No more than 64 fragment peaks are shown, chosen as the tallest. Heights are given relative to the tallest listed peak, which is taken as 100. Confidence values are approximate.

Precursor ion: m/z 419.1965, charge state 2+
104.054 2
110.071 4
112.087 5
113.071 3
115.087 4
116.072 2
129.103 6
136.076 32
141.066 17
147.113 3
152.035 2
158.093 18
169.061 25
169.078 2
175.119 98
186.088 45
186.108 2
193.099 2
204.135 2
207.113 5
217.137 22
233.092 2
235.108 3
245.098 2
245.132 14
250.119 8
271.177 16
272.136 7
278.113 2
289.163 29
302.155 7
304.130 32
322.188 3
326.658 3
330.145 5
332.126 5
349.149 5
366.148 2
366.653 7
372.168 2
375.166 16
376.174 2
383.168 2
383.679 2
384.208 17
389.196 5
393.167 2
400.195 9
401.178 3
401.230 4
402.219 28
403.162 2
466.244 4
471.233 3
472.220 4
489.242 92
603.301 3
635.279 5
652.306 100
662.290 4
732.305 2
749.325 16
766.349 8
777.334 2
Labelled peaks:
y1 +R 175.119
y2 +N 289.163
y4 +AE 489.242
y5 +Y 652.306
y5²⁺ 326.658
y6 +N 766.349
y6²⁺ 383.679
b2 +AN 186.088
b3 +Y 349.149
y2-NH3 272.136
y3-H2O 400.195
y3-NH3 401.178
y4-H2O 471.233
y4-NH3 472.220
y5-NH3 635.279
y6-NH3 749.325
y6-NH3²⁺ 375.166
b2-NH3 169.061
b3-NH3 332.126
b4-NH3 403.162
a2 158.093
int YA-CO 207.113
int YA 235.108
int NY-CO 250.119
int NY 278.113
imm(R-NH3) 112.087
imm(Y) 136.076
Peptide candidates:
1. ANYAENR	98%
Molecular formula: C34H52N12O13; Mass error: +0.9 ppm; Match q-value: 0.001; Species: Methanococcus maripaludis; Precursor neutral mass: 836.378 Da

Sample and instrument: Organisms in this study: Nitratidesulfovibrio vulgaris str. Hildenborough and Methanococcus maripaludis S2. Experimental condition: treatment: monoculture; material: whole cells; medium: CCMA medium, anaerobic, 37 °C; time: stationary phase. The proteins were cleaved with trypsin. Data were collected with HCD fragmentation on Orbitrap Exploris 480.